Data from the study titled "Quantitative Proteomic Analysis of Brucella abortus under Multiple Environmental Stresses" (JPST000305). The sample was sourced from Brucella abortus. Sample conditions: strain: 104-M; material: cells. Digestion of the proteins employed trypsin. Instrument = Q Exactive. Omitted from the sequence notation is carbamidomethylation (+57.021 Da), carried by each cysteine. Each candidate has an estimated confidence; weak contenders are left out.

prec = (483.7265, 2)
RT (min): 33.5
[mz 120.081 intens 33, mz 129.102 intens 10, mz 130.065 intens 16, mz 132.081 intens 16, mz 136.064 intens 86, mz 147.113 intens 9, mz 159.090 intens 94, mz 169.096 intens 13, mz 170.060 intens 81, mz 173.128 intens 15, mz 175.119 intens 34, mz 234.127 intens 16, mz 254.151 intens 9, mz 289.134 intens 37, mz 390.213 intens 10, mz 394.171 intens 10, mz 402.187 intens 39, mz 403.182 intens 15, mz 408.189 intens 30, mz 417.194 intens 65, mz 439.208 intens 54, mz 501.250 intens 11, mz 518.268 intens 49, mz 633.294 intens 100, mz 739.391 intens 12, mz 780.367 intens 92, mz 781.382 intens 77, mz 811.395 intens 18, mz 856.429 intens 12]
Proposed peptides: {"WFDQNTR": 0.99}
Modified residues: none
Molecular formula: C43H59N13O13
Matched intensity: 40%
Cleavages seen: 5 of 6
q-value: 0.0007
Organism: Brucella abortus
Precursor neutral mass: 965.438 Da
What each peak is:
F immonium: 120.081
W immonium: 159.090
y1: 175.119
y3: 390.213
y4-NH3: 501.250
y4: 518.268
y5: 633.294
y6: 780.367